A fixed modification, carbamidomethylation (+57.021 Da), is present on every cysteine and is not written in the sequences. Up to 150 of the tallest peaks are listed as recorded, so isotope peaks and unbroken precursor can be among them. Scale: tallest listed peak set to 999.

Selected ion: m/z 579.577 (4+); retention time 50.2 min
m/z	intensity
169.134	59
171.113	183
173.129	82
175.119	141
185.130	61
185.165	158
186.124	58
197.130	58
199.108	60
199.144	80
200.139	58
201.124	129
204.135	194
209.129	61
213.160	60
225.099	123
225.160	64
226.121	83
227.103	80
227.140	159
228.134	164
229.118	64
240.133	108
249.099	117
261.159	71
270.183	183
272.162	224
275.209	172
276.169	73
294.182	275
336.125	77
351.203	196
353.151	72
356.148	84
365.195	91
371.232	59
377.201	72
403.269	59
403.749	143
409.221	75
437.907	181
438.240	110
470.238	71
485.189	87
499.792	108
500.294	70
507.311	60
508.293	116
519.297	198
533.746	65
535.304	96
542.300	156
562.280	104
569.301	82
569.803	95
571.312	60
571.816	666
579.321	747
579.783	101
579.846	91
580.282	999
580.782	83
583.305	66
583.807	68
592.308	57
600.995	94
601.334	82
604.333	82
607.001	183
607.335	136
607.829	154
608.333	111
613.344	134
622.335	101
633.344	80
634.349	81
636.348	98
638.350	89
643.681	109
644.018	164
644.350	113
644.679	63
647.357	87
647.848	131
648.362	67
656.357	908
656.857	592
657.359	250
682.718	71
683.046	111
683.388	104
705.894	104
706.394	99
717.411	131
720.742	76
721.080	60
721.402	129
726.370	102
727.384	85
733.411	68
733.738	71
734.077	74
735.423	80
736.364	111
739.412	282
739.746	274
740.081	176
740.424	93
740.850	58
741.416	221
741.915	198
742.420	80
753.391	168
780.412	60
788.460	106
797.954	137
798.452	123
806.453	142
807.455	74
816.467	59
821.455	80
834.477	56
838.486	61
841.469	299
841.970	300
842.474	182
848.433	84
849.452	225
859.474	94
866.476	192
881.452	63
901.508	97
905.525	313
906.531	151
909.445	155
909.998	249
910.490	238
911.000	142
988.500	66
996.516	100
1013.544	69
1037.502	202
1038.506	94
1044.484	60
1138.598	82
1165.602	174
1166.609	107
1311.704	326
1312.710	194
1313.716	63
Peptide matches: {"VGIVQHSIAVPTDRPVNEQKK": "99%"}
Mods: none; Elemental formula: C101H171N31O31; Backbone bonds with an ion: 12 of 20; Protein: Beta-ureidopropionase (100329149, D2Y5R5); Order taken from the database: G2-I3, V4-Q5, T12-D13, R14-E18
Annotation:
- y_2, 275.209
- y_3, 403.269
- y_8^2, 499.792
- y_10^2, 607.829
- y_11, 1311.704
- y_11^2, 656.357
- y_11^3, 437.907
- y_12^2, 705.894
- y_13^2, 741.416
- y_14^2, 797.954
- y_15^2, 841.469
- y_16^2, 909.998
- y_16^3, 607.001
- y_20^3, 739.412
- b_3, 270.183
- b_7, 721.402
- b_9, 905.525
- b_18^3, 638.350
- y_11-18^2, 647.357
- y_11-17^2, 647.848
- internal SIA, 272.162
- internal VQH, 365.195
- internal SIAV, 371.232
- internal HSIA, 409.221
- internal PTDR, 470.238
- y_11^3 M+1, 438.240
- y_8^2 M+1, 500.294
- y_16^3 M+1, 607.335
- y_10^2 M+1, 608.333
- y_11^2 M+1, 656.857
- y_11^2 M+2, 657.359
- y_12^2 M+1, 706.394
- y_20^3 M+1, 739.746
- y_20^3 M+2, 740.081
- y_13^2 M+1, 741.915
- y_13^2 M+2, 742.420
- y_14^2 M+1, 798.452
- y_15^2 M+1, 841.970
- y_15^2 M+2, 842.474
- b_9 M+1, 906.531
- y_11 M+1, 1312.710
- y_11 M+2, 1313.716

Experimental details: Origin (species): Bombyx mori. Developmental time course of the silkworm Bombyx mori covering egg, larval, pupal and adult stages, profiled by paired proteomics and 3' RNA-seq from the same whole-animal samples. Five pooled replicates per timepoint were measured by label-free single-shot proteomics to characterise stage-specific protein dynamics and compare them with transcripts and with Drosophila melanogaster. Recorded for this sample: material: whole animal; time: pupa, day 3 post-pupation; stage: pupa. Digest: trypsin. Instrument = Orbitrap Exploris 480; fragmentation = HCD.